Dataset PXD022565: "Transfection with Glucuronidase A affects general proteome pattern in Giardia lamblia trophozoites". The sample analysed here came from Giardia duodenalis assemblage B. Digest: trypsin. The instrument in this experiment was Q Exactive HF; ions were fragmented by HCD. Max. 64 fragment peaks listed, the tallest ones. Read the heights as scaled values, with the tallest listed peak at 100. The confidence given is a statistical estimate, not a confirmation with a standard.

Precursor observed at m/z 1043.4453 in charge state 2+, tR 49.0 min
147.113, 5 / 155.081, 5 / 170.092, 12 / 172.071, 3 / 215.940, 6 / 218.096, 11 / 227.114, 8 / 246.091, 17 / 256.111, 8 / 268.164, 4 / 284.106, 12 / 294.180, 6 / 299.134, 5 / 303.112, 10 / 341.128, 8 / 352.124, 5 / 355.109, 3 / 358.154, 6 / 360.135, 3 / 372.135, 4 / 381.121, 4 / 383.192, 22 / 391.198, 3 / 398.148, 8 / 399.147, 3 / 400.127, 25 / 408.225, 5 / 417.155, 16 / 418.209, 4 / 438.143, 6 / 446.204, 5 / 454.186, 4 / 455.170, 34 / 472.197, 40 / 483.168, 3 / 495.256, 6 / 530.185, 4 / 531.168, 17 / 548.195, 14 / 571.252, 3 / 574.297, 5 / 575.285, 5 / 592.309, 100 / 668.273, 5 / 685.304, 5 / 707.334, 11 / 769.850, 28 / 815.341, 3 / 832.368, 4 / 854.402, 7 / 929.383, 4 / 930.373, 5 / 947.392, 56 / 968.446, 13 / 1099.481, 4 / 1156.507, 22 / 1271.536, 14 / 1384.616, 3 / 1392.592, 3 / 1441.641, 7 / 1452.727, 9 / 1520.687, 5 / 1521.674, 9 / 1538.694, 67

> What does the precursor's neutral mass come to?
The neutral mass is 2084.876 Da, from (m/z − 1.00728) × 2.

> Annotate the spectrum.
ion	m/z
y1 +K	147.113
y2 +F	294.180
y3 +N	408.225
y4 +S	495.256
y5 +P	592.309
y6 +D	707.334
y7 +F	854.402
y8 +N	968.446
y9 +M	1099.481
y10 +G	1156.507
y11 +D	1271.536
y12 +L	1384.616
y13 +G	1441.641
y14 +P	1538.694
y14²⁺	769.850
b2 +NM	246.091
b3 +G	303.112
b4 +G	360.135
b5 +G	417.155
b6 +M	548.195
b10	930.373
y3-NH3	391.198
y5-H2O	574.297
y5-NH3	575.285
y14-H2O	1520.687
y14-NH3	1521.674
b5-H2O	399.147
b5-NH3	400.127
b6-H2O	530.185
b6-NH3	531.168
a2	218.096
internal-PG	155.081
internal-GGG	172.071
internal-PGL	268.164
internal-PSN	299.134
internal-PGLD	383.192
internal-PSNF	446.204
internal-PGLDGM	571.252

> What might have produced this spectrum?
NMGGGMPGLDGMNFDPSNFK (prob. 99%)